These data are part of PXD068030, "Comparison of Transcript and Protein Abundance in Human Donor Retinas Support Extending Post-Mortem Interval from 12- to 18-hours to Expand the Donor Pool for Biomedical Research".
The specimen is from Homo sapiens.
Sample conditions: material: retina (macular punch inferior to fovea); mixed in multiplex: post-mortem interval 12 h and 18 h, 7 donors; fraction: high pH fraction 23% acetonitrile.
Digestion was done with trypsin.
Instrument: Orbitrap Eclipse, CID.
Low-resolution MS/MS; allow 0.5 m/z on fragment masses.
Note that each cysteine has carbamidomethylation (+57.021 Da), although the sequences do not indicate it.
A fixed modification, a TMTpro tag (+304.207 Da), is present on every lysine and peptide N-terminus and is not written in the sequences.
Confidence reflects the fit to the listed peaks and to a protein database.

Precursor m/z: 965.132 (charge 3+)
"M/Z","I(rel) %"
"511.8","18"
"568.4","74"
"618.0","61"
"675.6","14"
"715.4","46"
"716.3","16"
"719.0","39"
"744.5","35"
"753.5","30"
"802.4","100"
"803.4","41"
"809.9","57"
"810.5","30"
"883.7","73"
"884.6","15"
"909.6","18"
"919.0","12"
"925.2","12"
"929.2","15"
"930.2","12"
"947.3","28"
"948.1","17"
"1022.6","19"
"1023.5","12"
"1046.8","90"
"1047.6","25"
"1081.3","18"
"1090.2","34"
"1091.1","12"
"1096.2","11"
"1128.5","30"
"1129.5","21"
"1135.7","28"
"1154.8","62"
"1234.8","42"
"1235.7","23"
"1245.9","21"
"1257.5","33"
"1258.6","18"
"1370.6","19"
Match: FQEAELLVDSSLEYYSFYDDR
Estimated confidence: 0.99
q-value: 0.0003
Source protein: General transcription factor 3C polypeptide 3 (GTF3C3, Q9Y5Q9)
Organism: Homo sapiens
Fragment annotation: 568.4: y4 | 715.4: y5 | 802.4: y6 | 1128.5: y8 | 1257.5: y9 | 1370.6: y10 | 909.6: b5 | 1022.6: b6 | 511.8: b6^2 | 1135.7: b7 | 1234.8: b8 | 618.0: b8^2 | 675.6: b9^2 | 719.0: b10^2 | 883.7: b13^2 | 1046.8: b15^2 | 1090.2: b16^2 | 753.5: b11-18^2 | 809.9: b12-18^2 | 1081.3: b16-18^2 | 1154.8: b17-18^2 | 716.3: y5 isotope | 803.4: y6 isotope | 1023.5: b6 isotope | 1129.5: y8 isotope | 1235.7: b8 isotope | 1258.6: y9 isotope